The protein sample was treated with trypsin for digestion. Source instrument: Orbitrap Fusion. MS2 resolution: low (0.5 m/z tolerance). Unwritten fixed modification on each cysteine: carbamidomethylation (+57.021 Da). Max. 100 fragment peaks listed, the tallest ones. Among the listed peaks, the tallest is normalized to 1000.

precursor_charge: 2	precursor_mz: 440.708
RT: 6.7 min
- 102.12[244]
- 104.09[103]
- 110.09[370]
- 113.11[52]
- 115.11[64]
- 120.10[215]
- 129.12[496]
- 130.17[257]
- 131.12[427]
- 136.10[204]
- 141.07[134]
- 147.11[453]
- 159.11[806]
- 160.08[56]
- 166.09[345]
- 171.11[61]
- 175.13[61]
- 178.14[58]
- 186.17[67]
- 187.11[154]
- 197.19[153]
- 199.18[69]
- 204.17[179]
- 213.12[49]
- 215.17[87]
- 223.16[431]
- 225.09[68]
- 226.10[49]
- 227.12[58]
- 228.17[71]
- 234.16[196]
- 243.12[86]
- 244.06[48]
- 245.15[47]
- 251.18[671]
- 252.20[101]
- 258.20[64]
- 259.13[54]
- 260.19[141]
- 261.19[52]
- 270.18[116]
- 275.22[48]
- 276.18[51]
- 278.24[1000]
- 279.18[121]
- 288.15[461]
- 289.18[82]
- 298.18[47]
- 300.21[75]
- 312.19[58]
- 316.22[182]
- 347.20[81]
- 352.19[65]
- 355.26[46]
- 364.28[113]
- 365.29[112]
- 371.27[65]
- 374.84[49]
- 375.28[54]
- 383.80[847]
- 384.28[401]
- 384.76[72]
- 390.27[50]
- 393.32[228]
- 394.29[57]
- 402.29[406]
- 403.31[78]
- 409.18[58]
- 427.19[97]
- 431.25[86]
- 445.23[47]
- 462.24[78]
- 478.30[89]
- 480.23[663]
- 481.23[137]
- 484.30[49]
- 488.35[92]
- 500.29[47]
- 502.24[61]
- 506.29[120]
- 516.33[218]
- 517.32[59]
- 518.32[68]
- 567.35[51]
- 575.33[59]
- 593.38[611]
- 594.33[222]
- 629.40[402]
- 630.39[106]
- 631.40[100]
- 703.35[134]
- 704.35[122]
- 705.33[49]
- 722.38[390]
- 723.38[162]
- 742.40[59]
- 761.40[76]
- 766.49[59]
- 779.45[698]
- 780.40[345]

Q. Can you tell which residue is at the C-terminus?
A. Lysine (K).

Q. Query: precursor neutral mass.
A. That works out to 879.401 Da: (m/z − 1.00728) × 2.

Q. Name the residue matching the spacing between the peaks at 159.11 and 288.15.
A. The separation is 129.04, consistent with glutamate (E) at residue mass 129.04.

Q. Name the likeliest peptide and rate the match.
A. TGEISDMK
Reliability: very high

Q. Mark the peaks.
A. y2 at 278.24, b2 at 159.11, y7 at 779.45, y4 at 480.23, y5 at 593.38, y1-H2O at 129.12, b3 at 288.15, y1 at 147.11, a2 at 131.12, y6 at 722.38, y7 iso1 at 780.40, y3 at 393.32, y5 iso1 at 594.33, y6 iso1 at 723.38, a3 or y2-H2O at 260.19, y4 iso1 at 481.23, b2-H2O at 141.07, b3-H2O at 270.18, imm. M at 104.09, b5 at 488.35, y4-H2O at 462.24, y7-H2O at 761.40, y3 iso1 at 394.29, y3-H2O at 375.28

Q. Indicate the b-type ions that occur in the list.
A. b2, b3 and b5.

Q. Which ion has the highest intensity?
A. m/z 278.24 is identified as y2, representing the last 2 residues (MK), charge 1+.